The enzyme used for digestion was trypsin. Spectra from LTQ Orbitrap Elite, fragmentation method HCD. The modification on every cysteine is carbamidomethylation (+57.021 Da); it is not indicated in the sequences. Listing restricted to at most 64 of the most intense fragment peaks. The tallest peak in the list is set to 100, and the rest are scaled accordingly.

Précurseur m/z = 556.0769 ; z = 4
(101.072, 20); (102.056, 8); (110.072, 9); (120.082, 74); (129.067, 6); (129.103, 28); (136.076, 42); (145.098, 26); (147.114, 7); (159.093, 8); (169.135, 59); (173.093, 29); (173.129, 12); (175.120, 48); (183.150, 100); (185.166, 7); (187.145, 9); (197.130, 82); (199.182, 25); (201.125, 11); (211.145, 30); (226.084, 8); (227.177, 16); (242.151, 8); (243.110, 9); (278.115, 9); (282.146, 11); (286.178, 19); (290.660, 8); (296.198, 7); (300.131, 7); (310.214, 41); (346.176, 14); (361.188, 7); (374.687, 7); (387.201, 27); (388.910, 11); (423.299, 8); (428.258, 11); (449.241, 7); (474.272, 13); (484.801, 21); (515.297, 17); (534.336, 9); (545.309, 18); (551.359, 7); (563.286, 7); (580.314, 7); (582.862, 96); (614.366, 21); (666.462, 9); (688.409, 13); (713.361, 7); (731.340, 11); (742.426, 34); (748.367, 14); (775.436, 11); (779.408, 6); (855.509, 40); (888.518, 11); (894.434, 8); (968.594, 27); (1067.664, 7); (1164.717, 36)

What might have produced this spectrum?
#1 TAIYNQGVPIPVIIQVKPDR	near certain

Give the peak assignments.
mz,ion
101.072,immonium Q
136.076,immonium Y
145.098,a2
169.135,int. VP-CO
173.093,b2
175.120,y1
183.150,int. PI-CO
197.130,int. VP
199.182,int. II-CO
211.145,int. PI
227.177,int. II
242.151,int. IQ
243.110,int. NQ
278.115,int. YN
286.178,b3
300.131,int. NQG
310.214,int. VPI
387.201,y3
388.910,y10 3+
423.299,int. IPVI
428.258,y7 2+
449.241,b4
484.801,y8 2+
515.297,y4
534.336,y9 2+
551.359,int. PVIIQ
563.286,b5
582.862,y10 2+
614.366,y5
731.340,b7-NH3
742.426,y6
748.367,b7
855.509,y7
968.594,y8
1067.664,y9
1164.717,y10

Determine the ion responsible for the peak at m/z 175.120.
The m/z 175.120 peak is y1, meaning the last residue (R), charge 1+.

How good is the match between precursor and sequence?
Taking 556.0730 as the calculated m/z, the error equals +6.9 ppm.

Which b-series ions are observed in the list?
b2, b3, b4, b5 and b7.

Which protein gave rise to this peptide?
Large ribosomal subunit protein uL11m (MRPL19, Q5AAS9), residues 45 to 64.